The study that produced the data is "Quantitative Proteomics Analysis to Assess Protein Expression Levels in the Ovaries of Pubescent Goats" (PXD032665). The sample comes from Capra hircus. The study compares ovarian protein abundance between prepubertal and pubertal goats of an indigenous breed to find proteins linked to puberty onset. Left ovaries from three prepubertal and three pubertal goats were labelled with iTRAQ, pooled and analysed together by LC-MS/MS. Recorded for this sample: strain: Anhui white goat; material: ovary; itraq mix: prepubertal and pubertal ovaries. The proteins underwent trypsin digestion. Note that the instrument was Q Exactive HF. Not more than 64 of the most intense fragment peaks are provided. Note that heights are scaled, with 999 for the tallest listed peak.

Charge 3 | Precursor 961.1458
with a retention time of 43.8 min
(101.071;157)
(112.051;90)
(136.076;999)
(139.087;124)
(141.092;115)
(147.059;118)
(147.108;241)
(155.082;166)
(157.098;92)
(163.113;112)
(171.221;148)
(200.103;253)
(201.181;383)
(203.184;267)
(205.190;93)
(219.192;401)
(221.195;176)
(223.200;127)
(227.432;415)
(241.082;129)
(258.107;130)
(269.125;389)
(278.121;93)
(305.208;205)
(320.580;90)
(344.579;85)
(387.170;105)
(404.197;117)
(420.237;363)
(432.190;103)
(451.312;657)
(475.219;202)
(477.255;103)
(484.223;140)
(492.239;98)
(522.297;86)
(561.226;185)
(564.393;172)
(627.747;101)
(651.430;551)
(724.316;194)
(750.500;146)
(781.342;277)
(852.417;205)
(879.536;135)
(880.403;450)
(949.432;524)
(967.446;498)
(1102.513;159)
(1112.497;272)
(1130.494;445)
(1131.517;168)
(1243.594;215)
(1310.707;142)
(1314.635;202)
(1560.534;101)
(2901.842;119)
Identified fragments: immonium Q (101.071) | immonium Y (136.076) | int. AQ (200.103) | int. QE (258.107) | intact tag (305.208) | b(1) (420.237) | y(1) (451.312) | b(2) (477.255) | int. PGNYE (561.226) | y(2) (564.393) | y(3) (651.430) | b(4) (724.316) | y(4) (750.500) | b(5) (781.342) | y(5) (879.536) | b(6) (880.403) | b(7)-H2O (949.432) | b(7) (967.446) | b(8)-H2O (1112.497) | b(8) (1130.494) | b(9) (1243.594) | y(9) (1310.707) | b(10) (1314.635)
Possible sequences:
1. [iTRAQ8plex]-N[Deamidated]GSC[Carbamidomethyl]GVSYIAQEPGNYEVSIK[iTRAQ8plex] 0.99
PTMs: an iTRAQ 8-plex tag on the N-terminus, deamidation on N1, carbamidomethylation on C4 and an iTRAQ 8-plex tag on K21
Chemical formula: C111[13C]14H197N31[15N]2O42S
Calculated mass: 2880.4425 Da
Precursor error: -9.3 ppm
Matched intensity: 57%
Bond coverage: 15 of 20
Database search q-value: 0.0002